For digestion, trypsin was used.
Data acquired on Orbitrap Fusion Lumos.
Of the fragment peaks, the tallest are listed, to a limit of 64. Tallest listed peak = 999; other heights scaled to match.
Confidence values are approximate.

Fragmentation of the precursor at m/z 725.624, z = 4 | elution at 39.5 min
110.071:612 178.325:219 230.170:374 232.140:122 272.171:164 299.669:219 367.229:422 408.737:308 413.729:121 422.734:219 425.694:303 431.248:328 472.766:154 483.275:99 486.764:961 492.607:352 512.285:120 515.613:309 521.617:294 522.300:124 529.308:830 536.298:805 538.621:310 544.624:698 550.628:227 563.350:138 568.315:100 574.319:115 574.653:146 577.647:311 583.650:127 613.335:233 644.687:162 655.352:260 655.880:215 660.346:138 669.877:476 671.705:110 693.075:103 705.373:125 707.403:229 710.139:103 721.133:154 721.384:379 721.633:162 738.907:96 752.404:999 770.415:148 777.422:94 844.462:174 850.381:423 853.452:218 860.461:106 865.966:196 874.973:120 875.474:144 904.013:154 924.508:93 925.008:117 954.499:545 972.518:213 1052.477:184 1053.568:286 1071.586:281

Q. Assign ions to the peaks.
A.
imm H: 110.071
tag ion: 230.170
y2: 232.140
y6-H3PO4²⁺: 299.669
b1: 367.229
b6-H2O²⁺: 413.729
b6²⁺: 422.734
y8²⁺: 425.694
b7²⁺: 486.764
b12³⁺: 492.607
y5-NH3: 512.285
b13³⁺: 521.617
y5: 529.308
b8²⁺: 536.298
b14³⁺: 550.628
b3: 563.350
b15³⁺: 583.650
b10²⁺: 613.335
y7-H3PO4: 655.352
b11²⁺: 669.877
b5: 707.403
y8-H3PO4: 752.404
b6: 844.462
y8: 850.381
y9-H3PO4: 853.452
b15-H2O²⁺: 865.966
b15²⁺: 874.973
b15²⁺+i: 875.474
b16²⁺: 924.508
b16²⁺+i: 925.008
b7: 972.518
y10: 1052.477
b8-H2O: 1053.568
b8: 1071.586

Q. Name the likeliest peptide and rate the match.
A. [TMT6plex]-HPVGSHQVPGLHSSVVTTPGS[Phospho]PSLGR - 99%

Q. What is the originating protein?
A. Tensin-1 (Tns1, E9Q0S6), residues 1403 to 1428.

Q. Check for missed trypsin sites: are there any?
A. None.

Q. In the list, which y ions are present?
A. y2, y5, y8 and y10.